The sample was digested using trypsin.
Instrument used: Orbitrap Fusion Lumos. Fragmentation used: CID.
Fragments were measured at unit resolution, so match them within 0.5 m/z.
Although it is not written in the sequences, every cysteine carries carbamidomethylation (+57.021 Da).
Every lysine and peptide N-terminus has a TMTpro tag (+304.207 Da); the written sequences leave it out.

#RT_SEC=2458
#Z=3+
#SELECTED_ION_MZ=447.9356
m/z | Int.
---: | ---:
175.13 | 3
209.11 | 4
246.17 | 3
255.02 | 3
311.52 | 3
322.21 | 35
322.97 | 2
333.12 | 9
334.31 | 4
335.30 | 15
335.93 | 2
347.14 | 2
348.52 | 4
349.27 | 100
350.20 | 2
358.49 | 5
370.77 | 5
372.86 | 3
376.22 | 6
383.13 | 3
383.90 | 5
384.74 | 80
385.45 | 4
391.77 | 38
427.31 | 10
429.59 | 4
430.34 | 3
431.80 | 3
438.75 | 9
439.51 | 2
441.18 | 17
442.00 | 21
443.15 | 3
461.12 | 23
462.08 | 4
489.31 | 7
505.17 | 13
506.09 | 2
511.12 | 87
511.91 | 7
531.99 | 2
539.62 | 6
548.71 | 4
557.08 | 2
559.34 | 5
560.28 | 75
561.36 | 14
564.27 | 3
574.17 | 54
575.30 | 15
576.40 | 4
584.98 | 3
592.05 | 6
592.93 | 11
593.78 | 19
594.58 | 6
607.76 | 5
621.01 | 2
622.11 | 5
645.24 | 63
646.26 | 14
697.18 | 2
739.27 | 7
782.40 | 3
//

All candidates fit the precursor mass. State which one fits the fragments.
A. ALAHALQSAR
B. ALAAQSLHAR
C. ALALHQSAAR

ALAHALQSAR, labeled A. b and y ion matches: 19 for A, 10 for B and 11 for C.

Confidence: firm, 99%
Explained peaks:
- y3, 333.12
- b4²⁺, 349.27
- b1, 376.22
- b5²⁺, 384.74
- y7²⁺, 391.77
- y8²⁺, 427.31
- b6²⁺, 441.18
- precursor-H2O³⁺, 442.00
- y4, 461.12
- y4 isotope, 462.08
- b2, 489.31
- b7²⁺, 505.17
- b8²⁺, 548.71
- b3, 560.28
- b3 isotope, 561.36
- y5, 574.17
- y5 isotope, 575.30
- y6, 645.24
- y6 isotope, 646.26
- y7, 782.40